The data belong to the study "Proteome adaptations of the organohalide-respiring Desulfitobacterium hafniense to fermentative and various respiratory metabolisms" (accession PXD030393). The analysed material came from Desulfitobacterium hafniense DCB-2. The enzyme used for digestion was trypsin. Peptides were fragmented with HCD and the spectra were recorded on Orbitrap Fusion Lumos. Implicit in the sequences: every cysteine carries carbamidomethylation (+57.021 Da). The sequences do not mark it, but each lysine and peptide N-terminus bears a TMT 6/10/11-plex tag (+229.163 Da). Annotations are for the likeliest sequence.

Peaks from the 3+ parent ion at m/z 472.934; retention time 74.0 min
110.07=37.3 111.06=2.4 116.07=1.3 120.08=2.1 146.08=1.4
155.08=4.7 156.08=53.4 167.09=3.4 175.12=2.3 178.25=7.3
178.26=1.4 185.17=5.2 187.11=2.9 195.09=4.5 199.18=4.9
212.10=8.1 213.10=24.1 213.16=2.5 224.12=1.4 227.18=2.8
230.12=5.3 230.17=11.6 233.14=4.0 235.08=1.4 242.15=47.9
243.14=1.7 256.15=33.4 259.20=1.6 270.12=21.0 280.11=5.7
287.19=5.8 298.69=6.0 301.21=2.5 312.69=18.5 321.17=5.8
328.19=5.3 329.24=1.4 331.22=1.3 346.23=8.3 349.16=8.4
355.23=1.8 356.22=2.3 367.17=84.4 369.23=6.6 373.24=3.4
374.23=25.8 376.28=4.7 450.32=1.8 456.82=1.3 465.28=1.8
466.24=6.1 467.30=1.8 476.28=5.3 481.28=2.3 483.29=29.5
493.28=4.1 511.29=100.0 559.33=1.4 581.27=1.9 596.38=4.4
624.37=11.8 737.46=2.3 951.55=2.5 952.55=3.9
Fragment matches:
156.08	y1 +H
213.10	y2 +G
270.12	y3 +G
367.17	y4 +P
466.24	y5 +V
581.27	y6 +D
287.19	b1 +G
374.23	b2 +S
511.29	b3 +H
256.15	b3++
624.37	b4 +L
312.69	b4++
737.46	b5 +L
369.23	b5++
951.55	b7 +VD
476.28	b7++
195.09	y2-H2O
349.16	y4-H2O
356.22	b2-H2O
493.28	b3-H2O
259.20	a1
346.23	a2
483.29	a3
596.38	a4
155.08	internal-PG
185.17	internal-LV-CO
199.18	internal-LL-CO
212.10	internal-PGG
213.16	internal-LV
227.18	internal-LL
328.19	internal-LVD
110.07	imm(H)
230.17	tag ion
Best candidate: GSHLLVDVPGGH 99%
Mods: only the fixed ones | Formula: C60[13C]4H102N17[15N]O18 | Monoisotopic mass: 1415.7724 Da | Share of listed intensity explained: 80% | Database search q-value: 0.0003 | Protein match: Molybdopterin molybdenumtransferase (Dhaf_4098, B8FTL5) | Protein positions: 373-384 | Peptide ends: one end was not made by the enzyme | Order not fixed by the main ion series: none